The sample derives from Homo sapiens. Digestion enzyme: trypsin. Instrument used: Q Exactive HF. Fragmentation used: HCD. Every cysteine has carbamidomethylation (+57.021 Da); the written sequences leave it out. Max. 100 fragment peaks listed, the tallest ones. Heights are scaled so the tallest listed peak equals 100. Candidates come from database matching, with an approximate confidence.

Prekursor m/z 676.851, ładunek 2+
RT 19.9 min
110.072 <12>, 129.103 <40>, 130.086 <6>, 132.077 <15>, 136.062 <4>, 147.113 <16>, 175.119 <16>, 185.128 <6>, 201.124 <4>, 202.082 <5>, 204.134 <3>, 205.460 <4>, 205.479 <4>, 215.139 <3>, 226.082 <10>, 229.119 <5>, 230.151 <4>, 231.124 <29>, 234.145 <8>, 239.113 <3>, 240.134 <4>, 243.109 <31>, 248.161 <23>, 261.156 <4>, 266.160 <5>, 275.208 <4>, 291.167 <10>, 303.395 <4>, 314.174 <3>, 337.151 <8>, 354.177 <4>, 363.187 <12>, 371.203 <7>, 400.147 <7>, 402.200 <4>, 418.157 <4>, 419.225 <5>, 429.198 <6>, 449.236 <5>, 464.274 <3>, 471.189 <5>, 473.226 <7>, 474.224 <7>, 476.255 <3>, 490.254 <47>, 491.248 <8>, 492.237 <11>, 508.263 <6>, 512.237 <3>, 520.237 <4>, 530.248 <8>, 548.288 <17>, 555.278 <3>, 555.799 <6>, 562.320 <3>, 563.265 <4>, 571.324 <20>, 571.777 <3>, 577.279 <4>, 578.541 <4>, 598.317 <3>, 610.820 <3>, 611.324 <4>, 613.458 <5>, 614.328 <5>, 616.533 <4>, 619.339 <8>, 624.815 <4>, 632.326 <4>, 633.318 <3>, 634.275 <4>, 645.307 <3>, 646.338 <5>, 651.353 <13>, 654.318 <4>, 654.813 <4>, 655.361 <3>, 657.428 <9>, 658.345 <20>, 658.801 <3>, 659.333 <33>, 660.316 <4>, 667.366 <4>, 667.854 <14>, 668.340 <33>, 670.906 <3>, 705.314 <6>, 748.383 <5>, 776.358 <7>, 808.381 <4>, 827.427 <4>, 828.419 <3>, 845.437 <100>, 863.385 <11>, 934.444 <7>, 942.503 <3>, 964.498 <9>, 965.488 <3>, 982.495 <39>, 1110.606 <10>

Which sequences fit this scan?
* NQKHPESIQGSK (prob. 99%)

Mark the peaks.
y8 = 845.437; b4-18 = 490.254; y1-18 = 129.103; y9 = 982.495; prec-17^2+ = 668.340; b2 = 243.109; y1 = 147.113; imm(H) = 110.072; y3 = 291.167; b2-17 = 226.082; y6 = 619.339; y2 = 234.145; b3 = 371.203; y1-17 = 130.086; y10^2+ = 555.799; b4 = 508.263; int(KH) = 266.160; y4 = 419.225; y7 = 748.383; y4-17 = 402.200; b3-17 = 354.177; y8-18 = 827.427; int(SI) = 201.124; y11-18^2+ 13C = 611.324; y11-18^2+ = 610.820; int(PESIQ) = 555.278

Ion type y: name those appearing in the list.
y1, y2, y3, y4, y6, y7, y8, y9 and y10.

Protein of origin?
WASH complex subunit 2A (WASHC2A, Q641Q2), residues 915 to 926; it is shared, with other genes numbering 1.

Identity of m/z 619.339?
Peak m/z 619.339 -> y6: the last 6 residues (SIQGSK), charge 1+.